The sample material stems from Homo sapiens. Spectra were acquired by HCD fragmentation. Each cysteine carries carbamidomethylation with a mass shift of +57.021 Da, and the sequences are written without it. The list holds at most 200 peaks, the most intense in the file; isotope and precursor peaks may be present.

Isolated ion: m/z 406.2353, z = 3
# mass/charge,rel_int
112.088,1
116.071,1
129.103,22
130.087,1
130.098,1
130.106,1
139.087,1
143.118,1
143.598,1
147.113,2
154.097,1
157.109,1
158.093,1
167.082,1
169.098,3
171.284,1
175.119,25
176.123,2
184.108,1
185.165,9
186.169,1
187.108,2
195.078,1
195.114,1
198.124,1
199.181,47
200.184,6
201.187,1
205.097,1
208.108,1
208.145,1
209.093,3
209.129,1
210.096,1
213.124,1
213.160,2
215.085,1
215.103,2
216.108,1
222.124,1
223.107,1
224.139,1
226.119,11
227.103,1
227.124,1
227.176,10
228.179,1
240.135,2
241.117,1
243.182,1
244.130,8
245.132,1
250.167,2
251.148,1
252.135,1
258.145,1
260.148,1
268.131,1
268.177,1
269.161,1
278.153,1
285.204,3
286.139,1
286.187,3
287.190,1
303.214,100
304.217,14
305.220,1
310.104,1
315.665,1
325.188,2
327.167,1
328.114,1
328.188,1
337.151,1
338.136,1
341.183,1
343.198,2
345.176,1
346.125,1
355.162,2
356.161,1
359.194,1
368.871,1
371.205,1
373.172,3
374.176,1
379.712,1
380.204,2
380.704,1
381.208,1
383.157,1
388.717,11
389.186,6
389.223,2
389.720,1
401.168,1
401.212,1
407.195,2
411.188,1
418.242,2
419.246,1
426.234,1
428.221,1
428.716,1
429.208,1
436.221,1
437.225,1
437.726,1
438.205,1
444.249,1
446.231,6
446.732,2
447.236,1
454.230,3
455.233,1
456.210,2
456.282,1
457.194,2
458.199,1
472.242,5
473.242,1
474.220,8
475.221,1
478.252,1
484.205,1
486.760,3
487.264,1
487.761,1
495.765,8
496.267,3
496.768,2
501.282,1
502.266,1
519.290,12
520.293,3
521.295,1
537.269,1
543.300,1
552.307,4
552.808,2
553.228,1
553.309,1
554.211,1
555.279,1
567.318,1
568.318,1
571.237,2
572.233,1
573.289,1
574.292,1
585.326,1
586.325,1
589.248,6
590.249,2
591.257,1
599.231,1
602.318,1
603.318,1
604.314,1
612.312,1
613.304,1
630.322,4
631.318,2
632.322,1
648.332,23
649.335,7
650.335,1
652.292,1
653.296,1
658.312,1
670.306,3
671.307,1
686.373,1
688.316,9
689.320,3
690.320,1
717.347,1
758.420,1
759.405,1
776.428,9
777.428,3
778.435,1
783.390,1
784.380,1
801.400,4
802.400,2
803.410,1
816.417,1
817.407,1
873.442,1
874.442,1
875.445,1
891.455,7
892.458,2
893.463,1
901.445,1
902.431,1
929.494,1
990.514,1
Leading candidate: LLVDKETDKR (confidence 99%)
PTMs: none
Chemical formula: C52H93N15O18
Calculated monoisotopic mass: 1215.6823 Da
Cleavages seen: 9 of 9
Precursor neutral mass: 1215.684 Da
What each peak is:
175.119	y1
303.214	y2
418.242	y3
519.290	y4
260.148	y4(2+)
648.332	y5
776.428	y6
388.717	y6(2+)
891.455	y7
446.231	y7(2+)
990.514	y8
495.765	y8(2+)
552.307	y9(2+)
227.176	b2
157.109	y1-H2O
158.093	y1-NH3
285.204	y2-H2O
286.187	y2-NH3
143.598	y2-NH3(2+)
401.212	y3-NH3
501.282	y4-H2O
502.266	y4-NH3
630.322	y5-H2O
315.665	y5-H2O(2+)
758.420	y6-H2O
759.405	y6-NH3
379.712	y6-H2O(2+)
380.204	y6-NH3(2+)
873.442	y7-H2O
437.225	y7-H2O(2+)
486.760	y8-H2O(2+)
543.300	y9-H2O(2+)
199.181	a2
185.165	int LV-CO
187.108	int VD-CO
213.160	int LV
215.103	int VD
240.135	int KE-H2O
244.130	int DK
258.145	int KE
327.167	int TDK-H2O
328.114	int ETD-H2O
328.188	int LVD
341.183	int KET-H2O
343.198	int VDK
345.176	int TDK
346.125	int ETD
355.162	int DKE-H2O
359.194	int KET
373.172	int DKE
456.282	int LVDK
472.242	int VDKE
474.220	int DKET
112.088	imm. R-NH3
176.123	y1 13C
186.169	int LV-CO 13C
200.184	a2 13C
201.187	a2 13C2
216.108	int VD 13C
228.179	b2 13C
245.132	int DK 13C
287.190	y2-NH3 13C
304.217	y2 13C
305.220	y2 13C2
374.176	int DKE 13C
380.704	y6-NH3(2+) 13C
381.208	y6-NH3(2+) 13C2
419.246	y3 13C
437.726	y7-H2O(2+) 13C
446.732	y7(2+) 13C
447.236	y7(2+) 13C2
473.242	int VDKE 13C
475.221	int DKET 13C
487.264	y8-H2O(2+) 13C
487.761	y8-H2O(2+) 13C2
496.267	y8(2+) 13C
496.768	y8(2+) 13C2
520.293	y4 13C
521.295	y4 13C2
552.808	y9(2+) 13C
553.309	y9(2+) 13C2
649.335	y5 13C
650.335	y5 13C2
777.428	y6 13C
778.435	y6 13C2
892.458	y7 13C
893.463	y7 13C2